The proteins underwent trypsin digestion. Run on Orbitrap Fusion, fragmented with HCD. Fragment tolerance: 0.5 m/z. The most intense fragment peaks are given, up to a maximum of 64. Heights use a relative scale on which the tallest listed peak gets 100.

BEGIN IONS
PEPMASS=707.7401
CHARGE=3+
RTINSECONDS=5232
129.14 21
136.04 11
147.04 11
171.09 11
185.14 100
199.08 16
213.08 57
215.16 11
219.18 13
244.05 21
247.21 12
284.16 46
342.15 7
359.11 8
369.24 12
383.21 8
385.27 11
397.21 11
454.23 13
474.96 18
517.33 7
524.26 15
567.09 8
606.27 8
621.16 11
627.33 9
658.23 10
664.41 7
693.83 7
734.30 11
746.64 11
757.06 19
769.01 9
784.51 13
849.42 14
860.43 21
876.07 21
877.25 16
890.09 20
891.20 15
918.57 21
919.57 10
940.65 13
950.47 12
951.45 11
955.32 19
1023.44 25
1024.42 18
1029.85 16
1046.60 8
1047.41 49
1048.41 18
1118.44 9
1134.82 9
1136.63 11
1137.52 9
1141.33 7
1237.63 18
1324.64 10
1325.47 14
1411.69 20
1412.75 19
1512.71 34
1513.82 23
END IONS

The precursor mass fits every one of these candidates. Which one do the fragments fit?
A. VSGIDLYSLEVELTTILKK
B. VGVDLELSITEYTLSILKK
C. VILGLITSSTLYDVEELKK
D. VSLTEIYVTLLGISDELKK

C: VILGLITSSTLYDVEELKK.

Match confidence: 99%
Ion assignments: 185.14 [a2] | 213.08 [b2] | 1512.71 [y13] | 1023.44 [y8] | 1513.82 [y13 M+1] | 860.43 [y7] | 1411.69 [y12] | 955.32 [y17++] | 1412.75 [y12 M+1] | 757.06 [y13++] | 1024.42 [y8 M+1] | 1237.63 [y10] | 1136.63 [y9] | 147.04 [y1] | 136.04 [imm. Y] | 1324.64 [y11] | 1137.52 [y9 M+1] | 383.21 [b4] | 517.33 [y4]